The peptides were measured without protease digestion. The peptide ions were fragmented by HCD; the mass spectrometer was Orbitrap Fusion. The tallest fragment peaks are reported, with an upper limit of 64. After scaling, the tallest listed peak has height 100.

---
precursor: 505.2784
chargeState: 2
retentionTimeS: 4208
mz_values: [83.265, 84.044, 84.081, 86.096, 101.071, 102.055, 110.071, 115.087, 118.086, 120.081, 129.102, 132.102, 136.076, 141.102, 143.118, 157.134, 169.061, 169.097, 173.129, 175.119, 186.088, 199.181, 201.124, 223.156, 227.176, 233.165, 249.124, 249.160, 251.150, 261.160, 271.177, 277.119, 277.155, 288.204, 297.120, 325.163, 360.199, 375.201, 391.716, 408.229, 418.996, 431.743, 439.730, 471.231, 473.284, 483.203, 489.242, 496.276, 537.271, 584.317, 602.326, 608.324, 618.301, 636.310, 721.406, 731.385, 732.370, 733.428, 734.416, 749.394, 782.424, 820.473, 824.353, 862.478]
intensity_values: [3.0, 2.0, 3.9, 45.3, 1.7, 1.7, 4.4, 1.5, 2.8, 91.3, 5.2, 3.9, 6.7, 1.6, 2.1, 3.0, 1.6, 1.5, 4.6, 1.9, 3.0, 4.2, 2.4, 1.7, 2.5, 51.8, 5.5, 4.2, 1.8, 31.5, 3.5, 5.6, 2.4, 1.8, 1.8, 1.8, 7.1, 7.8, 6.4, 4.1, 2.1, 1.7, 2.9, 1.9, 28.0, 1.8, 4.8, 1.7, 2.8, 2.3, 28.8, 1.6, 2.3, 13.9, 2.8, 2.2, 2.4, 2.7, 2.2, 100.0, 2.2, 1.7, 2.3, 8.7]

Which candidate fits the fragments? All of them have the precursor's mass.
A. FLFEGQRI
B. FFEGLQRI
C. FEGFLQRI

FLFEGQRI, labeled A. The counts of b and y ions that match are 12 for A, 5 for B and 7 for C.

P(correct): 99%
Peak assignments:
84.044	imm(E-H2O)
86.096	imm(L/I)
101.071	imm(Q)
102.055	imm(E)
120.081	imm(F)
132.102	y1+
186.088	internal GQ
233.165	a2+
249.124	internal FE-CO
261.160	b2+
271.177	y2-NH3+
277.119	internal FE
288.204	y2+
375.201	y6++
408.229	b3+
431.743	y7++
439.730	b7++
471.231	internal EGQR
473.284	y4+
496.276	precursor-H2O++
537.271	b4+
584.317	y5-H2O+
602.326	y5+
731.385	y6-H2O+
732.370	y6-NH3+
749.394	y6+
862.478	y7+